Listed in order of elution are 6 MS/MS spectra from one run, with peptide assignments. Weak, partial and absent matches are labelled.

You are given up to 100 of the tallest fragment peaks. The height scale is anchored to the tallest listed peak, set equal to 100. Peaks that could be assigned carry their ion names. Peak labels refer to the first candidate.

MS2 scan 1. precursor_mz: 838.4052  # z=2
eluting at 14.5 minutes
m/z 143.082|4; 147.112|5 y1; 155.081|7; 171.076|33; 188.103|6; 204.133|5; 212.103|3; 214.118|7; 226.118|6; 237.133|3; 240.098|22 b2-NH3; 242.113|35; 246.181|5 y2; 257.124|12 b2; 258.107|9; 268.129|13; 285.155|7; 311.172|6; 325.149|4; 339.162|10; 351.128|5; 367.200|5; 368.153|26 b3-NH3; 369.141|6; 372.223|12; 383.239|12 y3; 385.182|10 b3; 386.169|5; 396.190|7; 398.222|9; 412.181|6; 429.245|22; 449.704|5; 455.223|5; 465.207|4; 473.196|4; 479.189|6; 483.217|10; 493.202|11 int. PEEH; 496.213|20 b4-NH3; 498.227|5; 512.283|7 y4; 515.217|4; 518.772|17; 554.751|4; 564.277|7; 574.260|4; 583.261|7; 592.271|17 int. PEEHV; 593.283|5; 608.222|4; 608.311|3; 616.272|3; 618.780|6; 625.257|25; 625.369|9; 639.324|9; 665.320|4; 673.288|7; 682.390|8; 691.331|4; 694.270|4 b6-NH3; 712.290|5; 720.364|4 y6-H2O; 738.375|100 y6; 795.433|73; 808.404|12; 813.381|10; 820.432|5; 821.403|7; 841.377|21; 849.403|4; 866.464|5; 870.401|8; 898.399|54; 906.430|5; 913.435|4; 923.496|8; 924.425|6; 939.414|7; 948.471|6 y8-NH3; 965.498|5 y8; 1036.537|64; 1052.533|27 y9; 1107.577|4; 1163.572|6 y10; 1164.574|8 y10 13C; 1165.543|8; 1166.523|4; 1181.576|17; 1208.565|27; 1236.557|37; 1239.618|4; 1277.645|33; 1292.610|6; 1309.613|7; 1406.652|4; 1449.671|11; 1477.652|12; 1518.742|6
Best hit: QQQQE(-h2o)SQVPEEHVK
Confidence: 75%
Runners-up: QQQQES(-h2o)QVPEEHVK (10%)
Species: Bos taurus

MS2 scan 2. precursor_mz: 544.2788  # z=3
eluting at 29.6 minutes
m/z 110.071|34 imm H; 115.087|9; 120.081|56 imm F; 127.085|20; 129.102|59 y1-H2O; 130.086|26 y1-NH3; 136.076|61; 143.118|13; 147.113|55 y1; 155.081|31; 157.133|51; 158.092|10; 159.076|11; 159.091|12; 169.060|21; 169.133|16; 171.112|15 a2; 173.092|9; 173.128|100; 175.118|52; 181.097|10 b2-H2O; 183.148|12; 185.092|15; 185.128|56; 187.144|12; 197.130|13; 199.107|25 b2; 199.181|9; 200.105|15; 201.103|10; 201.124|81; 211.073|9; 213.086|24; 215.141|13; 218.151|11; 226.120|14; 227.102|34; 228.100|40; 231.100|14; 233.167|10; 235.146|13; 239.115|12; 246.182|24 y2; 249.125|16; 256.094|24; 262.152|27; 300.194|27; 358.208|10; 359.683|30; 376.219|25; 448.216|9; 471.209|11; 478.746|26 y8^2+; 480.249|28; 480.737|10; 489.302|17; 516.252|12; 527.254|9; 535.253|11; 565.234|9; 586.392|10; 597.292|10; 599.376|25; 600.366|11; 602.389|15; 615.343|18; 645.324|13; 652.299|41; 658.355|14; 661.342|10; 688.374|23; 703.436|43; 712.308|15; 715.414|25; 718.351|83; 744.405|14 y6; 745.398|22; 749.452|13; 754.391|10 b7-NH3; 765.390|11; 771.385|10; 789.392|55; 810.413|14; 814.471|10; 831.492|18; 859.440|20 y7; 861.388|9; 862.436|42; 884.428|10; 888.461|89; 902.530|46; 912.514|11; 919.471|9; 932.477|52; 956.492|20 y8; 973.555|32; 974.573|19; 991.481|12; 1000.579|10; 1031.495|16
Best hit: TPKLSM(ox)PDVDFHVK at M+1
Confidence: 80%

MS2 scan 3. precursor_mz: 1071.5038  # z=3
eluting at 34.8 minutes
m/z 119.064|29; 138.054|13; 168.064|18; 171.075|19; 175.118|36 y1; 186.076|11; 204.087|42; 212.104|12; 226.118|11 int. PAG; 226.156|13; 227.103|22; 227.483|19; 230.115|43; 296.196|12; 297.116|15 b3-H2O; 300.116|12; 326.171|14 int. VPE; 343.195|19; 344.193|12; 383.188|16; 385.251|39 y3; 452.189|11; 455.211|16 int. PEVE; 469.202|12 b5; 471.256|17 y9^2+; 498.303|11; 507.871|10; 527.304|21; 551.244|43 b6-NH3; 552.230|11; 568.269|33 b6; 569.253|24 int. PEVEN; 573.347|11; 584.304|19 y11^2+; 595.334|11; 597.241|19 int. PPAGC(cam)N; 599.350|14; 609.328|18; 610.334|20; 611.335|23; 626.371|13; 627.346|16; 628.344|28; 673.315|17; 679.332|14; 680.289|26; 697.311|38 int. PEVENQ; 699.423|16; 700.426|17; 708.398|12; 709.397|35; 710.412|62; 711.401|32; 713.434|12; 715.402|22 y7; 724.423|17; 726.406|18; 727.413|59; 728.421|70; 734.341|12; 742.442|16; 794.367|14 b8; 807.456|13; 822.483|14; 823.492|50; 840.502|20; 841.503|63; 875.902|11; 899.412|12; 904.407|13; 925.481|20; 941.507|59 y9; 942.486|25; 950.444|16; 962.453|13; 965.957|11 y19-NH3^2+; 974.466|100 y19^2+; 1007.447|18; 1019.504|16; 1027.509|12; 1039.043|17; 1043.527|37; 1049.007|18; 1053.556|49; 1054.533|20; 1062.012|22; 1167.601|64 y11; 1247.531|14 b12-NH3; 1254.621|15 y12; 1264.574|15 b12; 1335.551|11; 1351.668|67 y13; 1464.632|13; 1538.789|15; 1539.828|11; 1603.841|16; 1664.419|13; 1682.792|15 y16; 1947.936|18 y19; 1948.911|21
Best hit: EANPGVPEVENQPPAGC(cam)NPSPEPEGSSVPLR at M+1
Confidence: 85%
Modified residues: carbamidomethylation on C17
Calculated monoisotopic mass: 3210.4888 Da
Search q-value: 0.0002
Species: Bos taurus

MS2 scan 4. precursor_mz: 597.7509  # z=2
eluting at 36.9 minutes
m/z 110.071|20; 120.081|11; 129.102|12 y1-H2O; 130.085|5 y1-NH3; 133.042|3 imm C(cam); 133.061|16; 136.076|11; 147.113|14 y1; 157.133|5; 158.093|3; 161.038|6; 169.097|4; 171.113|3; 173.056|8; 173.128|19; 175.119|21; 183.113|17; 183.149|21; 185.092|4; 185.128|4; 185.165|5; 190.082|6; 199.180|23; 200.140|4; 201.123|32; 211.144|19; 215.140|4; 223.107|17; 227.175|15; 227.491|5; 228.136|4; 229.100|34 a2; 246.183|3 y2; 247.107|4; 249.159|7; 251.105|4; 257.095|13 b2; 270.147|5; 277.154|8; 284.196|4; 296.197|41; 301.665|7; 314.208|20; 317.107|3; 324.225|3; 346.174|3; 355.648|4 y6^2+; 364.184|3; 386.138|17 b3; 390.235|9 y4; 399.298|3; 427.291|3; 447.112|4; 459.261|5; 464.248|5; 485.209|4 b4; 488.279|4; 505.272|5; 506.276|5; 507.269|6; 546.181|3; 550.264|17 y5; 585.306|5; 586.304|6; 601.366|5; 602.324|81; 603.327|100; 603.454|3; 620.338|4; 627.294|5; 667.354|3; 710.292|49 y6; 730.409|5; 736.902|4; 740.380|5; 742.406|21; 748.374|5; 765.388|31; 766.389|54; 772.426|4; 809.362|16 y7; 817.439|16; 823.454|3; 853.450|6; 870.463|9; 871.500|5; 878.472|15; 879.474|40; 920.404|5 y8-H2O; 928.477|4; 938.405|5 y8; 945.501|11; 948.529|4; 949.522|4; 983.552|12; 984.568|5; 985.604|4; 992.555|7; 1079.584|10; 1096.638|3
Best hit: C(pyrocam)IEVC(cam)C(cam)GSVK
Confidence: 75%

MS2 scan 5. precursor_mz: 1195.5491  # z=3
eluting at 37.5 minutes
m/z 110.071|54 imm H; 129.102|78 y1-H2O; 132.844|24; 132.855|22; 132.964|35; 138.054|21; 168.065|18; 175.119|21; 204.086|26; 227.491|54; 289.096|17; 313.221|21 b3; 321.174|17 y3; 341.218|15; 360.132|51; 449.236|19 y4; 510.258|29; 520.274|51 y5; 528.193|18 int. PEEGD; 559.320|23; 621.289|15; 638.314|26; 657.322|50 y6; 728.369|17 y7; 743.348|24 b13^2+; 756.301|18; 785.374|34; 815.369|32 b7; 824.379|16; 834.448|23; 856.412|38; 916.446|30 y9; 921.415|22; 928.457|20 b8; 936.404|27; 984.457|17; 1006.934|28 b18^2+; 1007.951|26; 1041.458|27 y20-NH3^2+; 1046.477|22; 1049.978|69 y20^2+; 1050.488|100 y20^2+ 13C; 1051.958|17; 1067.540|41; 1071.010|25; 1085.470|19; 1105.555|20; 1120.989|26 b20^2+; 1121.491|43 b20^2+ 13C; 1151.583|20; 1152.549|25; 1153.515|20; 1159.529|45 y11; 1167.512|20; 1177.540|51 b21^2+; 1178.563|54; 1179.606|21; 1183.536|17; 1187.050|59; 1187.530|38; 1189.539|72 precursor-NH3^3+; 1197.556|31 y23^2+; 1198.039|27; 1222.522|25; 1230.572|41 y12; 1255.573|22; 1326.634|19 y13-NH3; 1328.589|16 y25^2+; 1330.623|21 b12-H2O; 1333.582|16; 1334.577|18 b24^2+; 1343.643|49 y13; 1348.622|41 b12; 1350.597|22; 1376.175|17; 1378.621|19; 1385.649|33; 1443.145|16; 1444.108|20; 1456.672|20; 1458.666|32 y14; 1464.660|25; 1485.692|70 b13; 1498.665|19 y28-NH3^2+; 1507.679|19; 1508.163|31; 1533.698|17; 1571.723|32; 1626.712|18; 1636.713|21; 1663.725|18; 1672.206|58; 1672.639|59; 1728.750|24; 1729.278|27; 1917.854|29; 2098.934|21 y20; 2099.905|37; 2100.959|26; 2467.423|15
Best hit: KLAEEEDLFDSAHPEEGDLDLANESTAHAQSSK at M+1
Confidence: 85%
Modified residues: none
Calculated monoisotopic mass: 3582.6234 Da

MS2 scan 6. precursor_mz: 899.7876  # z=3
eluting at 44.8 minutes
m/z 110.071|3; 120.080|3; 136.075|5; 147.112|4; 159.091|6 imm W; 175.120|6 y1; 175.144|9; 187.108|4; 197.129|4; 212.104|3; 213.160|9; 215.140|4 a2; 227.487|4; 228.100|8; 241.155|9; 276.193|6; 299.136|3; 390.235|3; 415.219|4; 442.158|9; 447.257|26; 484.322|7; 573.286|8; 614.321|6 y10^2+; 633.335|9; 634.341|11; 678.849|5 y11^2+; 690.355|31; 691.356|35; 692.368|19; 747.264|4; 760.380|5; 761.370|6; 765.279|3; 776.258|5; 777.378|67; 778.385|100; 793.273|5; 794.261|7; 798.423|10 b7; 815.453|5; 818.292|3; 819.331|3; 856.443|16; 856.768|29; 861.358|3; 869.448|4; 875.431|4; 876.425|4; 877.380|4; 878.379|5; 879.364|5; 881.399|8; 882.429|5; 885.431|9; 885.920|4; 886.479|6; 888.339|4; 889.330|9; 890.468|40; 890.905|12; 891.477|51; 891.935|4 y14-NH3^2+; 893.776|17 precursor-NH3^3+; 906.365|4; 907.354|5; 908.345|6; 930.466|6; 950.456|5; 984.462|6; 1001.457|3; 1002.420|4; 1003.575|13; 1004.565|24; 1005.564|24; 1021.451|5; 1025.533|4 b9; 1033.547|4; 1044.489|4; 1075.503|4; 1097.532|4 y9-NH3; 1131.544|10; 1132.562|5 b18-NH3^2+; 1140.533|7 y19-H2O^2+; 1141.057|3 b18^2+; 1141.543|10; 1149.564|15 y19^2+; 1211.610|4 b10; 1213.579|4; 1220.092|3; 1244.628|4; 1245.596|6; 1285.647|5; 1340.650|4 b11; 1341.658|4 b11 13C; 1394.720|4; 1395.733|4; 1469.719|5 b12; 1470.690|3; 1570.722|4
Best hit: EIRPNSTVQWEELC(cam)RPWVSGPR at M+1
Confidence: 65%

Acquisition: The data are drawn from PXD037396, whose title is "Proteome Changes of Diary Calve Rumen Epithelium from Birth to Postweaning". Source organism: Bos taurus. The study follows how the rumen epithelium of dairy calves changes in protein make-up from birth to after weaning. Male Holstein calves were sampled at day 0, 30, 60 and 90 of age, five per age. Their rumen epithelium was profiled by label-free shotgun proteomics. The sample: strain: Holstein; material: rumen epithelium. Protein cleavage by trypsin. These are HCD spectra acquired on Q Exactive HF.